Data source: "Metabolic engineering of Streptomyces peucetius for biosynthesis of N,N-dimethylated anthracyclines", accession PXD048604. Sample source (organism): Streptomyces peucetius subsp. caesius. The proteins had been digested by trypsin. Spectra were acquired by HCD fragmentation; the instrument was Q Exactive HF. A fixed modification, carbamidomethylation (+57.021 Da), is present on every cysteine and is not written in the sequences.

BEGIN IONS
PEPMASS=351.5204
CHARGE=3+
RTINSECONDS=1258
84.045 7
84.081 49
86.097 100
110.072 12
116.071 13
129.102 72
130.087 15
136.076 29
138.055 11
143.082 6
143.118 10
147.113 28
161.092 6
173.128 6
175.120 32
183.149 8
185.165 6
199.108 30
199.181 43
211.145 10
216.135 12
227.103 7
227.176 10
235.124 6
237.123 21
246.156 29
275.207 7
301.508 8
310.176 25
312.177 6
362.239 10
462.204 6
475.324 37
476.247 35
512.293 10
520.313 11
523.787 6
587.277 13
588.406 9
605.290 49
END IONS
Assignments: 84.08: immonium K-NH3, 86.10: immonium L/I, 129.10: y1-H2O, 130.09: y1-NH3, 136.08: immonium Y, 147.11: y1, 310.18: y2, 462.20: internal M[Oxidation]KAD, 520.31: y4
Proposed sequence: AM[Oxidation]KADPLYK
Certainty: fairly confident
Also possible: none in contention
Modifications: oxidation on M2
Monoisotopic mass: 1051.5372 Da
Error: +2.0 ppm
Explained intensity: 41%
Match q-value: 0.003
Precursor neutral mass: 1051.539 Da
Order not fixed by the main ion series: A1-D5, P6-L7